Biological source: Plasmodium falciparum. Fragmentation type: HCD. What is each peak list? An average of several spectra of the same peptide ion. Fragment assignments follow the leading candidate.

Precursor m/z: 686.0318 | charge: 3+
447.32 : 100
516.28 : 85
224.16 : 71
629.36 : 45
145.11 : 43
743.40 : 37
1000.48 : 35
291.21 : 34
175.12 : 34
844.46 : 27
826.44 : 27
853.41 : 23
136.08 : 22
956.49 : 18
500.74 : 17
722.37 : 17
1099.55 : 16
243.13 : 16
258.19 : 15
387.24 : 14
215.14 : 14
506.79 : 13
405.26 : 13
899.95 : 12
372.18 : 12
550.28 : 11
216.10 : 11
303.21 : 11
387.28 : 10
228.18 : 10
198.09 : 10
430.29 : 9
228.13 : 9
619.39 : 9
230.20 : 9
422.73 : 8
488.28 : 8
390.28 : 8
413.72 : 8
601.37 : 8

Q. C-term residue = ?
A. Arginine, R.

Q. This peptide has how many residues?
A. It contains 14 residues.

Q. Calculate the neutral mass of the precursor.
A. That works out to 2055.074 Da: (m/z − 1.00728) × 3.

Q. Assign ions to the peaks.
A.
mz,ion
145.11,cleaved tag
175.12,y1
198.09,internal-NT-H2O
215.14,internal-TL
216.10,internal-NT
224.16,y2++
228.13,internal-IN
230.20,a1
243.13,internal-EI
258.19,b1
372.18,internal-EEI
387.24,b2
430.29,y2-NH3
447.32,y2
488.28,a3
500.74,y6++
516.28,b3
550.28,y7++
601.37,a4
629.36,b4
722.37,y4
743.40,b5
826.44,b6-H2O
844.46,b6
853.41,y5
899.95,y13++
1000.48,y6
1099.55,y7

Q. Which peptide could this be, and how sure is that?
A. (+144.10)-IEEINTLVFMC(+57.02)DK(+144.10)R (confidence 99%)

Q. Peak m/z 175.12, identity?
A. It is y1 at m/z 175.12: the last residue (R), charge 1+.